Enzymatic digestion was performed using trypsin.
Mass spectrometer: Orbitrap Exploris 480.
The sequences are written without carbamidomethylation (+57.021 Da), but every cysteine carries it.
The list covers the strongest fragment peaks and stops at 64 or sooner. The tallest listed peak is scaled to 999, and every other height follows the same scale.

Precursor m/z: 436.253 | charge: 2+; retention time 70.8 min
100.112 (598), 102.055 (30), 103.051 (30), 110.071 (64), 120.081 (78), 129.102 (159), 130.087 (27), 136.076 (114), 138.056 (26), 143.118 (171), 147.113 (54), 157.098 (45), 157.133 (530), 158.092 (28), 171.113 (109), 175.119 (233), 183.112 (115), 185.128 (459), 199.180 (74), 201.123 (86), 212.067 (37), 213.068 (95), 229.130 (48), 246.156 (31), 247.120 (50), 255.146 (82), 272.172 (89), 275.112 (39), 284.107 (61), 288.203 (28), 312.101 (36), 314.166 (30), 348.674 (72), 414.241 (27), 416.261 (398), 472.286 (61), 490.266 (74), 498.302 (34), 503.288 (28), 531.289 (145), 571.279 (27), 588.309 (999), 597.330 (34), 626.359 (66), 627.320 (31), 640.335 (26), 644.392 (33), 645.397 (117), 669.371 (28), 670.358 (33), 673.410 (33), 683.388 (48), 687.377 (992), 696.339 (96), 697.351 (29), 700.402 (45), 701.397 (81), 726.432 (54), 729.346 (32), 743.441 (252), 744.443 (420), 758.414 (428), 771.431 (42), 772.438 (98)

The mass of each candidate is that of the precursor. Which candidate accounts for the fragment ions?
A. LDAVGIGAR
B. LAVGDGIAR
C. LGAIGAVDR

Candidate B: LAVGDGIAR. Compare the matched b and y ions: 5 for A, 8 for B and 4 for C.

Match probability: 99%
Annotated peaks: 129.102 [internal-VG-CO]; 143.118 [internal-AV-CO]; 157.098 [internal-VG]; 157.133 [a2]; 158.092 [y1-NH3]; 171.113 [internal-AV]; 175.119 [y1]; 185.128 [b2]; 229.130 [y2-NH3]; 246.156 [y2]; 416.261 [y4]; 531.289 [y5]; 571.279 [y6-NH3]; 588.309 [y6]; 669.371 [y7-H2O]; 670.358 [y7-NH3]; 687.377 [y7]; 758.414 [y8]